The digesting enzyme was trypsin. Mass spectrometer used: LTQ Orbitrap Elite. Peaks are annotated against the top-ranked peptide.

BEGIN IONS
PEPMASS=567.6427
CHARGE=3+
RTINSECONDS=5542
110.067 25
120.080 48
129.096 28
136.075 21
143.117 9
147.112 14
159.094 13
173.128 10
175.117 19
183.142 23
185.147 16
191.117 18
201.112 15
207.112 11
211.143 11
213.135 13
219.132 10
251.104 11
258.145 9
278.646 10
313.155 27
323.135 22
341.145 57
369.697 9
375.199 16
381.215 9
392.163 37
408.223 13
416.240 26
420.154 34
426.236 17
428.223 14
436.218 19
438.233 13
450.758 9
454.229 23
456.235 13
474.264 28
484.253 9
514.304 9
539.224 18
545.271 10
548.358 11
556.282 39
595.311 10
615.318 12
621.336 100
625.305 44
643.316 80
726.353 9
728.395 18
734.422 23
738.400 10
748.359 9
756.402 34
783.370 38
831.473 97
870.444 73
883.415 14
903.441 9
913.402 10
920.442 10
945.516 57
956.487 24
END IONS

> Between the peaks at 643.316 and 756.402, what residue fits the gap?
Taking the difference yields 113.086, in agreement with leucine or isoleucine (L/I), residue mass 113.084.

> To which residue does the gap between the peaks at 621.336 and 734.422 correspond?
Difference 113.086, in line with leucine or isoleucine (L/I) (residue mass 113.084).

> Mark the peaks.
175.117: y1+; 375.199: y3+; 474.264: y4+; 621.336: y5+; 734.422: y6+; 831.473: y7+; 416.240: y7++; 945.516: y8+; 428.223: b4+; 556.282: b5+; 278.646: b5++; 643.316: b6+; 756.402: b7+; 870.444: b8+; 484.253: b9++; 625.305: b6-H2O+; 313.155: b6-H2O++; 369.697: b7-H2O++; 615.318: a6+; 211.143: internal PL; 120.080: imm F

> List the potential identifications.
RGDVQSINPLFVAER
Reliability: firm, 99%

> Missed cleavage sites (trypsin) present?
Missed after R1; count 1.

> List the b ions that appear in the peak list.
b4, b5, b6, b7, b8 and b9.

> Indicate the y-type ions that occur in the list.
y1, y3, y4, y5, y6, y7 and y8.

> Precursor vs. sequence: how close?
The theoretical m/z is 567.6408, which gives an error of +3.3 ppm.